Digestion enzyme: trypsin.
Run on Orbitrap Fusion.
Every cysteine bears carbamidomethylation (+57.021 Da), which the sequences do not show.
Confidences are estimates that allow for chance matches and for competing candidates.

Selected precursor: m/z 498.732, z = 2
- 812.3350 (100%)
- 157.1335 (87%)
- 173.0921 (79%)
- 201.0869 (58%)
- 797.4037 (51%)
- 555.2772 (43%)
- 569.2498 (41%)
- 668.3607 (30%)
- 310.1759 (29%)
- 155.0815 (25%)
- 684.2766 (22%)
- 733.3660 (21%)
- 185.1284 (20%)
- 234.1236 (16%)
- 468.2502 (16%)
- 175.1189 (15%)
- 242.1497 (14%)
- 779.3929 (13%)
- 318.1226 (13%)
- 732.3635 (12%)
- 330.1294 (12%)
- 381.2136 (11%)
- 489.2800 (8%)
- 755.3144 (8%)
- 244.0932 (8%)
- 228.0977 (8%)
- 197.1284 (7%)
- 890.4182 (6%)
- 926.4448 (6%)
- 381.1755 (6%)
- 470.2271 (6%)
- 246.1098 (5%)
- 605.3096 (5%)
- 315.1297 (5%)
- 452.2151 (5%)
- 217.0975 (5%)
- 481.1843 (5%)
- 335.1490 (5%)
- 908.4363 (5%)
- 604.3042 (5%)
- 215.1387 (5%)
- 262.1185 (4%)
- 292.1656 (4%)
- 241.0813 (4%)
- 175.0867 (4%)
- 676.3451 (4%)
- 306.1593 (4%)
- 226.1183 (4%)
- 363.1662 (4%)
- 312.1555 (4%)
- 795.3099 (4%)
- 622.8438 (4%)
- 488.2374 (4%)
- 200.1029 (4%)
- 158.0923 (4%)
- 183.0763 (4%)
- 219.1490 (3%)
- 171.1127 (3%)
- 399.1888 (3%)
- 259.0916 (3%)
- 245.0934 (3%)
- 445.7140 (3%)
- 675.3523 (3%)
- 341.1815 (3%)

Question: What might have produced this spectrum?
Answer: {"AIGADAYCR": 0.99}

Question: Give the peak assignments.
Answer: a2 = 157.1335; y1-NH3 = 158.0923; y1 = 175.1189; b2 = 185.1284; b3 = 242.1497; int GAD = 244.0932; int GADA = 315.1297; y2-NH3 = 318.1226; y2 = 335.1490; y3-NH3 = 481.1843; y4 = 569.2498; y5 = 684.2766; y6 = 755.3144; y7-NH3 = 795.3099; y7 = 812.3350

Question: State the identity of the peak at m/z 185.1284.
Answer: Peak m/z 185.1284 -> b2: the first 2 residues (AI), charge 1+.

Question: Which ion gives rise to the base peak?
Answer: Assignment for m/z 812.3350: y7, i.e. the last 7 residues (GADAYCR), charge 1+.